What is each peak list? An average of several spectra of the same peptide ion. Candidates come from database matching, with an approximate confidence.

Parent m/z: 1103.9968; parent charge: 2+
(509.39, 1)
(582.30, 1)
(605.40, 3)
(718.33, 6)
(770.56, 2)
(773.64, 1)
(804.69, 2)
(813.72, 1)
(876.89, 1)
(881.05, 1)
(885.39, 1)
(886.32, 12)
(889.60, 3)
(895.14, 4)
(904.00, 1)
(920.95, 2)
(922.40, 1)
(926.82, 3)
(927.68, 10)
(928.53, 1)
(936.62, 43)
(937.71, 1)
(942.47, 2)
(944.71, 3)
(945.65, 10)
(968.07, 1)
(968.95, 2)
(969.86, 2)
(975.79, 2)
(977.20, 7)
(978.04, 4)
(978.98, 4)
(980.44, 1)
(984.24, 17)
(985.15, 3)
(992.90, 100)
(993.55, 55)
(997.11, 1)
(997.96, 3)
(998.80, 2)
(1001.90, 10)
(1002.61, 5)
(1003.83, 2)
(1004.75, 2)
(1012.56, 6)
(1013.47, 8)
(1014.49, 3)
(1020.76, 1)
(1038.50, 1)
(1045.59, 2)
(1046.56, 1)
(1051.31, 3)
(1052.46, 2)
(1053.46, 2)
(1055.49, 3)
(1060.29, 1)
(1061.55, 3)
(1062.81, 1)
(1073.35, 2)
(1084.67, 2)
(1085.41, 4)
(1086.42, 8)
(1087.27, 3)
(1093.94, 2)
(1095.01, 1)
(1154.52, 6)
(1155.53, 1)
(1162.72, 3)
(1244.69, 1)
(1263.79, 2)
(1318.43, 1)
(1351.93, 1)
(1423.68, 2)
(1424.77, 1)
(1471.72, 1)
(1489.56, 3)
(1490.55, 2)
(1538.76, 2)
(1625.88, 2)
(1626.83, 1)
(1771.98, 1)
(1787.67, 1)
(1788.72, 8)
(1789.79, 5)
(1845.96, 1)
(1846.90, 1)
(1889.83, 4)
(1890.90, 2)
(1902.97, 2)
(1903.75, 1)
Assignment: [+304.2054]-GGADLGNGDTTC[+57.0215]DSYTLW
Probability correct: 0.90
Other candidates: none
PTMs: an iTRAQ 8-plex tag on the N-terminus and carbamidomethylation on C12; Bonds covered: 9 of 17; Protein: Myrosinase 1 (TGG1, P37702); Order taken from the database: G1-D4, G6-N7, G8-D9, S14-T16, L17-W18
Annotated peaks: 605.40: b4+ | 718.33: b5+ | 889.60: b7+ | 1061.55: b9+ | 1162.72: b10+ | 1263.79: b11+ | 1423.68: b12+ | 1424.77: b12+ 13C | 1489.56: y13+ | 1490.55: y13+ 13C | 1538.76: b13+ | 1788.72: y16+ or b15+ | 1889.83: b16+ | 1890.90: b16+ 13C

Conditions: The material is from Arabidopsis thaliana. Ion dissociation was performed by CID. MS2 resolution: low (0.5 m/z tolerance).